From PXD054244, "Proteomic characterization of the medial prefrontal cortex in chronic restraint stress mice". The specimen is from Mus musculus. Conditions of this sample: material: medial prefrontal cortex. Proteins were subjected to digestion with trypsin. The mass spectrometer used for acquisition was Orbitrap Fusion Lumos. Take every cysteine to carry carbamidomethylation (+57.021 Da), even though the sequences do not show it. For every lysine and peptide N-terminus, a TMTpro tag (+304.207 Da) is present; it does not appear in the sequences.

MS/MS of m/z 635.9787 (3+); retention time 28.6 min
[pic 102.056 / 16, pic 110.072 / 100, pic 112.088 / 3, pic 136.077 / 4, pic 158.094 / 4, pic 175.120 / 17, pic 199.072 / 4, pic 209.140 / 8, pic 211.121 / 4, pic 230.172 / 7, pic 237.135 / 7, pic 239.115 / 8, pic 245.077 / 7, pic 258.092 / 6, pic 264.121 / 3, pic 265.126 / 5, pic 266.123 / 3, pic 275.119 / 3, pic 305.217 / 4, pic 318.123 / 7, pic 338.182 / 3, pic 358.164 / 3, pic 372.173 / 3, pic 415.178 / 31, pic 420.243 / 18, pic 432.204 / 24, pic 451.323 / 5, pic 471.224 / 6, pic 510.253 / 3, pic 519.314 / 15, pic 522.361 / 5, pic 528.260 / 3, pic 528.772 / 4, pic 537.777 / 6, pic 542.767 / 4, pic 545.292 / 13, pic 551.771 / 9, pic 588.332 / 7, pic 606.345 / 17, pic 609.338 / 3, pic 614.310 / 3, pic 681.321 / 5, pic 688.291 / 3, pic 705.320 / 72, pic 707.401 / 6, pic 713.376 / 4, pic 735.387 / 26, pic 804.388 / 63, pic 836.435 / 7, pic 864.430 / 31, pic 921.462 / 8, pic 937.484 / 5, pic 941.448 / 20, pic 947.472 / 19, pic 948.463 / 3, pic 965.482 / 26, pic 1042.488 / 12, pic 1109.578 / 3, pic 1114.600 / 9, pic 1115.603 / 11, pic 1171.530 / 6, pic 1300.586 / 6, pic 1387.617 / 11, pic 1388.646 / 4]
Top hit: DVSEETHVCLPCR [99%]
Molecular formula: C72[13C]7H129N21[15N]2O27S2 | Calculated monoisotopic mass: 1904.9045 Da | Precursor error: +5.1 ppm | Matched intensity: 85% | Source protein: Metabotropic glycine receptor (Gpr158, Q8C419) | Residues: 384-396 | Organism: Mus musculus | Precursor neutral mass: 1904.914 Da | Residues the ladder does not order: P11-C12
Ions assigned: 102.056 [imm E]; 110.072 [imm H]; 112.088 [imm R-NH3]; 158.094 [y1-NH3]; 175.120 [y1]; 209.140 [int(HV-CO)]; 211.121 [int(TH-CO)]; 237.135 [int(HV)]; 239.115 [int(TH)]; 258.092 [int(PC)]; 305.217 [intact tag]; 318.123 [y2-NH3]; 338.182 [int(THV)]; 415.178 [y3-NH3]; 420.243 [b1]; 432.204 [y3]; 471.224 [y7++]; 510.253 [int(HVCL)]; 519.314 [b2]; 528.260 [y4-NH3]; 542.767 [b7-H2O++]; 545.292 [y4]; 551.771 [b7++]; 588.332 [b3-H2O]; 606.345 [b3]; 681.321 [b9++]; 688.291 [y5-NH3]; 705.320 [y5]; 735.387 [b4]; 804.388 [y6]; 836.435 [a5]; 864.430 [b5]; 937.484 [a6]; 941.448 [y7]; 947.472 [b6-H2O]; 965.482 [b6]; 1042.488 [y8]; 1171.530 [y9]; 1300.586 [y10]; 1387.617 [y11]